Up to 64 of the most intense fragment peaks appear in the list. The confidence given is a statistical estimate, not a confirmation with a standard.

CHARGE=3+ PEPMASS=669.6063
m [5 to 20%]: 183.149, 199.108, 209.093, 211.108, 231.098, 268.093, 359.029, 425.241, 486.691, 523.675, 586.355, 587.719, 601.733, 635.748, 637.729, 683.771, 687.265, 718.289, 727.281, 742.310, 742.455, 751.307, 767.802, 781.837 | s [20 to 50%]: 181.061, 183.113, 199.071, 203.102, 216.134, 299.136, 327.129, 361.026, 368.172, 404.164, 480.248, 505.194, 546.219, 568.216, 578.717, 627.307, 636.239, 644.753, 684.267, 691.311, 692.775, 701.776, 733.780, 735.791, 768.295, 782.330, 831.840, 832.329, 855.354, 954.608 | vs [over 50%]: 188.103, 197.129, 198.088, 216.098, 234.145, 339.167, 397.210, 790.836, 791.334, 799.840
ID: NTEPVLDSDGSYFM[Oxidation]YSK with a calcium ion in place of two protons (+37.947 Da); the site is not settled (0.40); or another sequence or form (0.60)
Ions assigned:
- y_2, 234.145
- y_3, 397.210
- y_3^2, 199.108
- y_5, 691.311
- y_12^2, 733.780
- y_14^2, 831.840
- b_2, 216.098
- y_2-H2O, 216.134
- y_4-CH4SO, 480.248
- y_12-CH4SO^2, 701.776
- y_14-CH4SO^2, 799.840
- b_2-H2O, 198.088
- b_2-NH3, 199.071
- b_3-H2O, 327.129
- a_2, 188.103
- internal PVLD, 425.241

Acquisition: Proteins were digested with trypsin. Acquisition details: instrument Q Exactive, fragmentation HCD.